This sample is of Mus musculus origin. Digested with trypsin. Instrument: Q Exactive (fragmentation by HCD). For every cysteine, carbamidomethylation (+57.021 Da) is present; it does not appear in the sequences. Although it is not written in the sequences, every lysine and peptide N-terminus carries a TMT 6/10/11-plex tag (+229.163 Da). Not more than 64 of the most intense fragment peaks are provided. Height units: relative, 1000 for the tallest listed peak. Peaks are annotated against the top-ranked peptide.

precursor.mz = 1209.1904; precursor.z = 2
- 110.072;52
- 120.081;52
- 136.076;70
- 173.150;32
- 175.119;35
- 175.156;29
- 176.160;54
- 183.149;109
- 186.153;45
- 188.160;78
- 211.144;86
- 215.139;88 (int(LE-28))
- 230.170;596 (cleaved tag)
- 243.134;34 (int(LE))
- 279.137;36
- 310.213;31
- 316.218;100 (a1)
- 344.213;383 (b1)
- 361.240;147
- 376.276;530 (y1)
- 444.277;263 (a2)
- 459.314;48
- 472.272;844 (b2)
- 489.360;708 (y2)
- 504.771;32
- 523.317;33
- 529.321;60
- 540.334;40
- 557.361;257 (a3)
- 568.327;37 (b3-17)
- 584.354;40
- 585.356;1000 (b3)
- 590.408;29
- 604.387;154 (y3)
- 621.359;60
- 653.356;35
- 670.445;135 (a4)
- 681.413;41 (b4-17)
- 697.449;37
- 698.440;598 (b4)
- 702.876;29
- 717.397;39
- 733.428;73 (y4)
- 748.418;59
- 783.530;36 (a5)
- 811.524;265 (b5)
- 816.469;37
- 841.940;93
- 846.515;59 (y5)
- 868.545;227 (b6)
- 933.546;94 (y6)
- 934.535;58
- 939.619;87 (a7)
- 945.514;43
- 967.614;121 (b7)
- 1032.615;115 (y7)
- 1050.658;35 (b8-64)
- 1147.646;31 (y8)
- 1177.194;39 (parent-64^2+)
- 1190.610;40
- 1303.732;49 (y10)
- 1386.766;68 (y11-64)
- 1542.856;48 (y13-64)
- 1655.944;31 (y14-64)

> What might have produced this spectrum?
NQLILGVM[Oxidation]GVDVSLEDIK
Certainty: secure, 99%

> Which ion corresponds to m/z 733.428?
m/z 733.428 is labelled y4, which refers to the last 4 residues (EDIK), charge 1+.

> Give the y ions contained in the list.
y1, y2, y3, y4, y5, y6, y7, y8 and y10.